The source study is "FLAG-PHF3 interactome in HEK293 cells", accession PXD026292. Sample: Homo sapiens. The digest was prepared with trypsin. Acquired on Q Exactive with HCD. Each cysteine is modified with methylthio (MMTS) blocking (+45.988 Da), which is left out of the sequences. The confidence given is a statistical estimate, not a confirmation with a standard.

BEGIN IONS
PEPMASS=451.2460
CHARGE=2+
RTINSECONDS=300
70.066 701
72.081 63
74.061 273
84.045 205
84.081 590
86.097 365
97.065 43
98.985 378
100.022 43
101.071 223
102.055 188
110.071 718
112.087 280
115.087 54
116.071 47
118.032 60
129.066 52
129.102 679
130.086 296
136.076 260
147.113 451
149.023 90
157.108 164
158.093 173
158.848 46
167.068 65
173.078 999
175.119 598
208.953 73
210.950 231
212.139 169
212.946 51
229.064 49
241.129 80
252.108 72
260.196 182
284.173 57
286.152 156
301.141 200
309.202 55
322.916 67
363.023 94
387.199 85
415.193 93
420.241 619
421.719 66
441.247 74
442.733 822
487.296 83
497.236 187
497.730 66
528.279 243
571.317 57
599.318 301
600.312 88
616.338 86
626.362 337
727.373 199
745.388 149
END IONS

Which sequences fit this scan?
* REELAQR (0.99)

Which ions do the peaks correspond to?
84.045 (E-H2O immonium) | 86.097 (L/I immonium) | 101.071 (Q immonium) | 102.055 (E immonium) | 112.087 (R-NH3 immonium) | 157.108 (y1-H2O) | 158.093 (y1-NH3) | 175.119 (y1) | 286.152 (b2) | 387.199 (a3) | 415.193 (b3) | 442.733 (precursor-NH3^2+) | 487.296 (y4) | 528.279 (b4) | 571.317 (a5) | 599.318 (b5) | 616.338 (y5) | 727.373 (b6) | 745.388 (y6)

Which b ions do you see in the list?
b2, b3, b4, b5 and b6.

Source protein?
Paired box protein Pax-3 (PAX3, P23760), residues 249 to 255; number of other genes with the same peptide: 2.